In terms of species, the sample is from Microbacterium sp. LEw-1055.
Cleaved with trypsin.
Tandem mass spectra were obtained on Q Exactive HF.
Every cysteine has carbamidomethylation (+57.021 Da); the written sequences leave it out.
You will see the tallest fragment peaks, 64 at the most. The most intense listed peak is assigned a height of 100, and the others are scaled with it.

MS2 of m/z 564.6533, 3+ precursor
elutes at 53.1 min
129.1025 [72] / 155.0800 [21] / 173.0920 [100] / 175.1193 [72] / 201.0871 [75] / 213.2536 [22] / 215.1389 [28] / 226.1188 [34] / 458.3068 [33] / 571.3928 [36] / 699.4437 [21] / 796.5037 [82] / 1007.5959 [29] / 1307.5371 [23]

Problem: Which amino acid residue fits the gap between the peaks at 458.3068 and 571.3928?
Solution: Spacing 113.0860 -> leucine or isoleucine (L/I), residue mass 113.0841.

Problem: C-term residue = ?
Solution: Arginine (R)

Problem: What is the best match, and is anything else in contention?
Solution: AELEKNPNPQIALVR - secure

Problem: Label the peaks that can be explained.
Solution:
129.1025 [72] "n/a" / 155.0800 [21] "n/a" / 173.0920 [100] "a2" / 175.1193 [72] "y1" / 201.0871 [75] "b2" / 213.2536 [22] "n/a" / 215.1389 [28] "n/a" / 226.1188 [34] "int(PQ)" / 458.3068 [33] "y4" / 571.3928 [36] "y5" / 699.4437 [21] "y6" / 796.5037 [82] "y7" / 1007.5959 [29] "y9" / 1307.5371 [23] "n/a"

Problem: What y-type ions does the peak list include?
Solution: y1, y4, y5, y6, y7 and y9.